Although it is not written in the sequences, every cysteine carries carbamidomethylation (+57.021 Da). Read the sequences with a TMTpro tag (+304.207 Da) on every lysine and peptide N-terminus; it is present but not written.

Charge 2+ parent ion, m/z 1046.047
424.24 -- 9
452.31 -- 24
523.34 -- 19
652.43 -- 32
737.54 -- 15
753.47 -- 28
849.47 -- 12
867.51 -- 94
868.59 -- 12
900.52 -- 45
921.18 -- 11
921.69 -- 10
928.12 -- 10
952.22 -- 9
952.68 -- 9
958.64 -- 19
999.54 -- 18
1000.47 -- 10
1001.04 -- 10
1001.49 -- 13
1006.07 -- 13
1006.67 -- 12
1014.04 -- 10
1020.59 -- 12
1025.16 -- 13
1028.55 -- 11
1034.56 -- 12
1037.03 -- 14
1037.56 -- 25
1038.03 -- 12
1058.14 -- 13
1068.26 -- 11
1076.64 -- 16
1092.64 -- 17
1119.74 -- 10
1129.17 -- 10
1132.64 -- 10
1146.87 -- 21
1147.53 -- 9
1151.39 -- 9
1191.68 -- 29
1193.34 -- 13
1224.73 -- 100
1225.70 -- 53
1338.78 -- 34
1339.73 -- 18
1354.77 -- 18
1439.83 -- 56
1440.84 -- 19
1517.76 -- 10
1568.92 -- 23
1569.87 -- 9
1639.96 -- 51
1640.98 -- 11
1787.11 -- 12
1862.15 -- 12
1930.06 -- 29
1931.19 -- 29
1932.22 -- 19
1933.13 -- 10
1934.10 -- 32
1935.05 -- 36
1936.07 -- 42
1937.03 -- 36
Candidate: FAETNPQVYYQASLR
Estimated confidence: confident
Other candidates: none in contention
Modified residues: only the fixed ones
Molecular formula: C89[13C]7H144N22[15N]2O28
Intensity explained: 57%
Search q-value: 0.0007
Observed mass: 2090.079 Da
Annotation: y6 737.54, y7 900.52, y8 999.54, y10 1224.73, y11 1338.78, y12 1439.83, y13 1568.92, y14 1639.96, b1 452.31, b2 523.34, b3 652.43, b4 753.47, b5 867.51, b7 1092.64, b8 1191.68, b9 1354.77, b10 1517.76, b5-H2O 849.47, a1 424.24, precursor-H2O 2+ 1037.03, b5 13C 868.59, y8 13C 1000.47, y10 13C 1225.70, y11 13C 1339.73, y12 13C 1440.84, y13 13C 1569.87, y14 13C 1640.98

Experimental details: The material is from Macaca mulatta. Sample details: run type: fraction series; material: seminal fluid; mixed conditions: pre-THC, moderate THC, heavy THC and post-discontinuation samples plus pooled reference. Cleavage enzyme: trypsin. Spectra were acquired on Orbitrap Fusion. Expect fragment mass errors of up to 0.5 m/z.